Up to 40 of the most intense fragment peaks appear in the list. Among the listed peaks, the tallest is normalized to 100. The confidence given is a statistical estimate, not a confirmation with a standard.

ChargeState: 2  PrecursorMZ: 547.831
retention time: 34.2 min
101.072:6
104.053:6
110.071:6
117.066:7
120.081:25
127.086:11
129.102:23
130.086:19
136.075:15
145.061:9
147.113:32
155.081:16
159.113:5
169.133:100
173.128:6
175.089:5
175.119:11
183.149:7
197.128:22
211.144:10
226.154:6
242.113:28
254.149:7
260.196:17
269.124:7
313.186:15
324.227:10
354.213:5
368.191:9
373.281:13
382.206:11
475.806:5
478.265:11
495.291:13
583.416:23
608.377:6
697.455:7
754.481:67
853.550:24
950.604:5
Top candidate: SGPVGNPLLLK
Probability: 99%
Modified residues: none
Molecular formula: C50H87N13O14
Theoretical neutral mass: 1093.6495 Da
Cleavages seen: 8 of 10
Neutral mass: 1093.647 Da
Identified fragments: 117.066 [a2] | 127.086 [int(GP-CO)] | 129.102 [y1-H2O] | 130.086 [y1-NH3] | 145.061 [b2] | 147.113 [y1] | 155.081 [int(GP)] | 169.133 [int(PV-CO)] | 183.149 [int(PL-CO)] | 197.128 [int(PV)] | 211.144 [int(PL)] | 242.113 [b3] | 254.149 [int(GPV)] | 260.196 [y2] | 269.124 [int(GNP)] | 324.227 [int(PLL)] | 368.191 [int(PVGN)] | 373.281 [y3] | 382.206 [int(GNPL)] | 475.806 [y9 2+] | 583.416 [y5] | 697.455 [y6] | 754.481 [y7] | 853.550 [y8] | 950.604 [y9]

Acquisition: The sample derives from Prorocentrum donghaiense. Sample conditions: material: cells (field phytoplankton); setting: coastal sea, dinoflagellate bloom area; extract: tryptic peptides, high-pH reversed-phase fraction. The proteins underwent trypsin digestion. Mass spectrometer Q Exactive HF, fragmentation HCD.